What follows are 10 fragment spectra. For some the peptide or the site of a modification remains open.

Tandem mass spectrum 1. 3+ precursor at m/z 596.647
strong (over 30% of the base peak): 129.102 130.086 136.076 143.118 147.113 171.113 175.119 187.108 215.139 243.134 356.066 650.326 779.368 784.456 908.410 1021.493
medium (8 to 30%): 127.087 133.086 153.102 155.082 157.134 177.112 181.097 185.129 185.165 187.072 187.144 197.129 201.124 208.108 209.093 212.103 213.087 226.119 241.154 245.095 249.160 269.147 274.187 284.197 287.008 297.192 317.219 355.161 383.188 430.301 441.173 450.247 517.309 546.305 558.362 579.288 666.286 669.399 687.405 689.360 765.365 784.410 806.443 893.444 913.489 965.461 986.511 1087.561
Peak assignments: y1 = 147.11; y3 = 317.22; y4 = 430.30; y5 = 558.36; y6 = 687.41; y7 = 784.46; y8 2+ = 450.25; y9 = 986.51; y10 = 1087.56; b2 = 226.12; y1-H2O = 129.10; y1-NH3 = 130.09; y6-H2O = 669.40; b2-H2O = 208.11; b2-NH3 = 209.09; b5-H2O = 546.31; b7-H2O = 784.41; internal LGL = 284.20; internal PEQ = 355.16; internal HTSD = 441.17; internal PQHTSD = 666.29
Top hit: QPLPQHTSDPEQLGLK
Chance of being right: 99%
Other candidates: none
Monoisotopic mass: 1786.9214 Da
Bonds covered: 10 of 15
Protein's organism: Mus musculus
Order not shown by the fragments: Q1-P2, L3-H6, G14-L15

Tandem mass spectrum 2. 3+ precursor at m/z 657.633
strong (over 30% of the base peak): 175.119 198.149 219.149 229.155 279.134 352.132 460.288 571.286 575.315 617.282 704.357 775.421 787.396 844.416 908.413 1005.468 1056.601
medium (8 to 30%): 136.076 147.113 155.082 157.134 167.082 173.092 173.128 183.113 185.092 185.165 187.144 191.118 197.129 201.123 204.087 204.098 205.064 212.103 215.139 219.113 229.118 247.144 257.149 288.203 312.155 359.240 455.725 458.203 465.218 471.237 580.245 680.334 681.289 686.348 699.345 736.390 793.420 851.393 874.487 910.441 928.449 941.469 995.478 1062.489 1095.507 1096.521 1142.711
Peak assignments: y1 = 175.12; y2 = 288.20; y3 = 359.24; y4 = 460.29; y5 = 575.32; y6 = 704.36; y7 = 851.39; y8 = 908.41; y9 = 1005.47; y10 = 1062.49; b3 = 352.13; b4 = 465.22; b5 = 580.25; b6 = 681.29; y6-H2O = 686.35; y7-CH4SO = 787.40; y8-CH4SO = 844.42; y9-CH4SO = 941.47; internal GPG = 212.10
Top hit: FGM(ox)LDTIDGPGM(ox)EDTALR
Chance of being right: 99%
Other candidates: none
Monoisotopic mass: 1969.8761 Da
Bonds covered: 14 of 17
Order not shown by the fragments: F1-M3, I7-D8

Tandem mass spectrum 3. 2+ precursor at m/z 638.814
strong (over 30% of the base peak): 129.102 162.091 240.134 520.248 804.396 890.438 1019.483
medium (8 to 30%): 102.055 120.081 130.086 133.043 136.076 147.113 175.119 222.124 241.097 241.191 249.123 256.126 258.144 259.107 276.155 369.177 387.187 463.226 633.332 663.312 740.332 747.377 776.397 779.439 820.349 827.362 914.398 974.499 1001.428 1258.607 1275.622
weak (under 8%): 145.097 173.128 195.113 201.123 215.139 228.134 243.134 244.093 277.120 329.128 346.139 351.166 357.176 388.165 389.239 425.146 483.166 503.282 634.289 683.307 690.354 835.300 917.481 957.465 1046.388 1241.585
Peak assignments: y1 = 147.11; y2 = 276.16; y3 = 389.24; y4 = 503.28; y5 = 663.31; y6 = 776.40; y7 = 890.44; y8 = 1019.48; b2 = 258.14; b3 = 387.19; y1-H2O = 129.10; y1-NH3 = 130.09; b2-H2O = 240.13; b3-H2O = 369.18; a1 = 102.06; internal ENL = 357.18; internal NLC(cam) = 388.17; imm. C(cam) = 133.04
Top hit: EKENLC(cam)NLEK
Chance of being right: 99%
Other candidates: none
Monoisotopic mass: 1275.6129 Da
Bonds covered: 8 of 9
Order not shown by the fragments: E1-K2

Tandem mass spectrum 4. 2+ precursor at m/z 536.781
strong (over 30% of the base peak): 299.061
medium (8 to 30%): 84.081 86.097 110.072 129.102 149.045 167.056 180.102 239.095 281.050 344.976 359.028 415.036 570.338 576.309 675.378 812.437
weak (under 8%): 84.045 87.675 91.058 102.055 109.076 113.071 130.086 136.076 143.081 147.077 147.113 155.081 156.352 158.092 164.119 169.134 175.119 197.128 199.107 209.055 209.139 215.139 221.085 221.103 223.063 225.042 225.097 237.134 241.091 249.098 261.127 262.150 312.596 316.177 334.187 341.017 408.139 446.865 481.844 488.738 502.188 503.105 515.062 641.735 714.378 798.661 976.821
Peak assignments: y1 = 175.12; y2 = 262.15; y5 = 576.31; y6 = 675.38; y7 = 812.44; b2 = 261.13; y1-NH3 = 158.09; b2-CH4SO = 197.13; b3-CH4SO = 334.19; imm. L/I = 86.10; imm. H = 110.07
Top hit: LM(ox)HVSNLSR
Chance of being right: 99%
Other candidates: none
Monoisotopic mass: 1071.5495 Da
Bonds covered: 5 of 8
Protein's organism: Mus musculus
Order not shown by the fragments: L1-M2, S5-L7

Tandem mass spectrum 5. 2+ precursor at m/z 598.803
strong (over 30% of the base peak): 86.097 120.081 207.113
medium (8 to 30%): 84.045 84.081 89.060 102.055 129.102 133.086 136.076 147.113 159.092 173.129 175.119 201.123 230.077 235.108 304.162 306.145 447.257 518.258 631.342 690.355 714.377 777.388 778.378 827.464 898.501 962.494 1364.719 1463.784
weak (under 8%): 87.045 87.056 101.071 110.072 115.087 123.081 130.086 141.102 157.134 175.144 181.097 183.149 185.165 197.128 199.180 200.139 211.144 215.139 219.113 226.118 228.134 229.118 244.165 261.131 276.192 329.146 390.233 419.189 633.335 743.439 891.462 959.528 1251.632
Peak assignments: y1 = 175.12; y2 = 304.16; y3 = 419.19; y4 = 518.26; y5 = 631.34; y6 = 778.38; y7 = 891.46; y8 = 962.49; b2 = 235.11; b3 = 306.15; y6-CH4SO = 714.38; y7-CH4SO = 827.46; y8-CH4SO = 898.50; a2 = 207.11; internal FA = 219.11; imm. E-H2O = 84.05; imm. L/I = 86.10; imm. E = 102.06; imm. F = 120.08
Top hit: SFALM(ox)LVDER
Chance of being right: 99%
Other candidates: none
Monoisotopic mass: 1195.5907 Da
Bonds covered: 8 of 9
Order not shown by the fragments: S1-F2

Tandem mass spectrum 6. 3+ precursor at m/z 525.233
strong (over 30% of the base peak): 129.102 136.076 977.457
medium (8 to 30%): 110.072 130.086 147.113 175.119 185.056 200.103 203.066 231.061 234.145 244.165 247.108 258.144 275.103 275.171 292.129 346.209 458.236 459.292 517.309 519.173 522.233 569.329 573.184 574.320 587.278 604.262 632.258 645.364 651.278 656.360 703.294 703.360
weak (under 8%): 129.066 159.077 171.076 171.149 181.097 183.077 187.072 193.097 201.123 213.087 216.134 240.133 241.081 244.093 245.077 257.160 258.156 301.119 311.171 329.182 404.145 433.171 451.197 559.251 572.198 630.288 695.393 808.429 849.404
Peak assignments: y1 = 175.12; y3 = 451.20; y4 = 522.23; y5 = 651.28; y11 2+ = 630.29; y2-CH4SO = 258.16; y4-CH4SO = 458.24; y5-CH4SO = 587.28; b2-NH3 = 241.08; b5-H2O = 559.25; imm. Y = 136.08
Top hit: QEGYVASSTEAEM(ox)R
Chance of being right: 90%
Other candidates: none
Monoisotopic mass: 1572.6726 Da
Bonds covered: 5 of 13
Protein's organism: Mus musculus
Order not shown by the fragments: Q1-G3, Y4-T9, E12-M13

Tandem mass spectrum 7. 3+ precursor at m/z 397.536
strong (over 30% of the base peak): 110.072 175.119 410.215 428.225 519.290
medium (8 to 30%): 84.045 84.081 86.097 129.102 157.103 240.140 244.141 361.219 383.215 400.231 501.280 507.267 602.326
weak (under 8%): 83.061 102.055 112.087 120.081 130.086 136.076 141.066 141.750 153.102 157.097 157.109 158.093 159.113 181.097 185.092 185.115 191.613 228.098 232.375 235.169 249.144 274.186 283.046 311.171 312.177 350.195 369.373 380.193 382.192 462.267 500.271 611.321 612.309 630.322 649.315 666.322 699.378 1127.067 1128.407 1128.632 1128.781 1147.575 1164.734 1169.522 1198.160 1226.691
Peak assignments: y1 = 175.12; y2 = 274.19; y3 = 361.22; y4 = 462.27; y5 = 519.29; y6 = 666.32; y7 2+ = 382.19; b2 = 244.14; b4 = 428.23; y1-H2O = 157.11; y1-NH3 = 158.09; y5-H2O = 501.28; y6-CH4SO = 602.33; y7-CH4SO = 699.38; y7-CH4SO 2+ = 350.20; b4-H2O = 410.22; b5-H2O = 507.27; a4 = 400.23; internal SP-CO = 157.10; internal SP = 185.09; imm. R-NH3 = 112.09
Top hit: RSPSPM(ox)GTSVR
Chance of being right: 99%
Other candidates: none
Monoisotopic mass: 1189.5874 Da
Bonds covered: 8 of 10
Protein's organism: Mus musculus
Order not shown by the fragments: R1-S2, P3-S4

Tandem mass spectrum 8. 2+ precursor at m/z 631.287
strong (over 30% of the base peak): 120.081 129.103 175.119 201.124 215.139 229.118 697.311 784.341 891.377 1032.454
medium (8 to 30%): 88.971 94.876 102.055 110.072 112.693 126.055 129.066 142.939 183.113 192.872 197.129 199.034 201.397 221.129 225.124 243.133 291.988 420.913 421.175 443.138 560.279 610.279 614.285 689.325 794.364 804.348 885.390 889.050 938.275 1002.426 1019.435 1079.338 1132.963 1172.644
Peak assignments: no assignments
Top hit: unassigned

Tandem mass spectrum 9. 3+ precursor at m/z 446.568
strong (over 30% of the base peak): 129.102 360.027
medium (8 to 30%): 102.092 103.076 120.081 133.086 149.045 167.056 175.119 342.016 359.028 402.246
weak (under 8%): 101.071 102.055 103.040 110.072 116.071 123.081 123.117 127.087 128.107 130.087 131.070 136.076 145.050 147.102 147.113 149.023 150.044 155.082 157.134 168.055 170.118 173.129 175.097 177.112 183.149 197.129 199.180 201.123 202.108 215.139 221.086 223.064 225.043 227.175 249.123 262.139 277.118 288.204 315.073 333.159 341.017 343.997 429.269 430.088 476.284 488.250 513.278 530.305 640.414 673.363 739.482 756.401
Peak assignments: no assignments
Top hit: not identified

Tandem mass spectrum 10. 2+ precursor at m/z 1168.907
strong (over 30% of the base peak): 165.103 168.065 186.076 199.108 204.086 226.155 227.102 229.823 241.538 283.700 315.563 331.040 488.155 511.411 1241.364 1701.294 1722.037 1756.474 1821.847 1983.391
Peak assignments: no assignments
Top hit: not identified

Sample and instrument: The study's record names Homo sapiens and Mus musculus. Peptides were produced with trypsin as the protease. Analysis was carried out on Q Exactive. Multiply charged fragments may be listed at their singly charged m/z, since the data were charge-deconvoluted.